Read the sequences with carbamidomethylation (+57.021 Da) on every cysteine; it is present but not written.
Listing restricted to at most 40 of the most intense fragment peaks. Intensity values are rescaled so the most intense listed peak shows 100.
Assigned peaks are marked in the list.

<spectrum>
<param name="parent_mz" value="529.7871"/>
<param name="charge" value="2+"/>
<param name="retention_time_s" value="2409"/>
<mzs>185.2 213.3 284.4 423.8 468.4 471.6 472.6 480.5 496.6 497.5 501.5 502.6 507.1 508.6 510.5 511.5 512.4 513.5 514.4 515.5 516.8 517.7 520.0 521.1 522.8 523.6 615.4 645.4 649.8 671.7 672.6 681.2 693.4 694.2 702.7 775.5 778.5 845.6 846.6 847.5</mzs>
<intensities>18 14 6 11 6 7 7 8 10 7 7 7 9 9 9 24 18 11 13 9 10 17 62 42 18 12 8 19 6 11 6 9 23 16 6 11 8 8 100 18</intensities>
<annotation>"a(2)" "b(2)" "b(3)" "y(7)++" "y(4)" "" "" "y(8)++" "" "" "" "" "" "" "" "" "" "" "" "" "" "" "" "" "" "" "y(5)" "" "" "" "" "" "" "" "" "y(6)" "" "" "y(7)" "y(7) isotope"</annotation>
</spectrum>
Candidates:
#1 VIACFDSLK[Label:13C(6)]: near certain, 98%
Elemental formula: C41[13C]6H77N11O14S
Calculated mass: 1057.5573 Da
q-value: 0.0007
Order taken from the database: D6-K9

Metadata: Sample from Homo sapiens. Sample conditions: strain: HCT116; material: cells; treatment: anti-FLAG immunoprecipitation (iChIP of p16INK4A locus). Proteins were proteolysed with trypsin. How were the spectra acquired? On LTQ Orbitrap Velos, using CID. Expect fragment mass errors of up to 0.5 m/z.